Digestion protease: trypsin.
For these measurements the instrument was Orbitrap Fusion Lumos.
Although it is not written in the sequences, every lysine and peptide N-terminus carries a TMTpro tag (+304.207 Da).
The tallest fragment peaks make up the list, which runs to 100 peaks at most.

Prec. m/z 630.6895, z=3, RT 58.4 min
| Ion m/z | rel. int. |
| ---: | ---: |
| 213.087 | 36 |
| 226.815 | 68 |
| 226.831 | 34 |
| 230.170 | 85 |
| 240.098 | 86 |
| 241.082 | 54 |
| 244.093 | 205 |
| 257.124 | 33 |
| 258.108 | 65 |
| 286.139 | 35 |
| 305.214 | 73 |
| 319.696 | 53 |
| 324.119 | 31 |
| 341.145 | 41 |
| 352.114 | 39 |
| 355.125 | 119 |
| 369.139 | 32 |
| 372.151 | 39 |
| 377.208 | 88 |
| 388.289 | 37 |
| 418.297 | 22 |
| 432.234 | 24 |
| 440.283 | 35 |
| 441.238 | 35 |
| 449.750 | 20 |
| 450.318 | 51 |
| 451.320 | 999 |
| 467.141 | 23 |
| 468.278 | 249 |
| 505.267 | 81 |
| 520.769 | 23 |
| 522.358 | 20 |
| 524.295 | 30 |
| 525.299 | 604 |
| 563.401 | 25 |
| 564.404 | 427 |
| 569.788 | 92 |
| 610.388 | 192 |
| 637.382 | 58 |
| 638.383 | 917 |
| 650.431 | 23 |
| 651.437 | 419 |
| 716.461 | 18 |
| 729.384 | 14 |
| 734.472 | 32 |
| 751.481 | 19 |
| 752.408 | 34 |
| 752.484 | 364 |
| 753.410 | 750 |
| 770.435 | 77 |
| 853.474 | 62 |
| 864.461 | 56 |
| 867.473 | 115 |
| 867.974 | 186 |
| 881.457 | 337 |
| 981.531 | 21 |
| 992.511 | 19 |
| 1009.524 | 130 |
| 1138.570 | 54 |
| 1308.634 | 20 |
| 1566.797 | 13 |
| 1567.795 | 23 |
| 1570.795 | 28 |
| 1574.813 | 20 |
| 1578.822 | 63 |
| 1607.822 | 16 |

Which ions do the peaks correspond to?
451.320: y1
638.383: b3
753.410: b4
525.299: b2
564.404: y2
651.437: y3
752.484: y4
468.278: b1
244.093: DQ internal
610.388: a3
1009.524: b6
240.098: QE-H2O internal
305.214: whole tag
258.108: QE internal
1138.570: b7
372.151: DQQ internal
440.283: a1
286.139: GID internal
257.124: QQ internal
734.472: y4-H2O
981.531: a6
1308.634: b9-H2O

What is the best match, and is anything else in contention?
{"YGIDQQETSLK": 0.99}

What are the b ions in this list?
b1, b2, b3, b4, b6 and b7.

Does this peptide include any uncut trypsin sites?
None present.

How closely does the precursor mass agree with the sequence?
Taking 630.6870 as the calculated m/z, the error equals +4.0 ppm.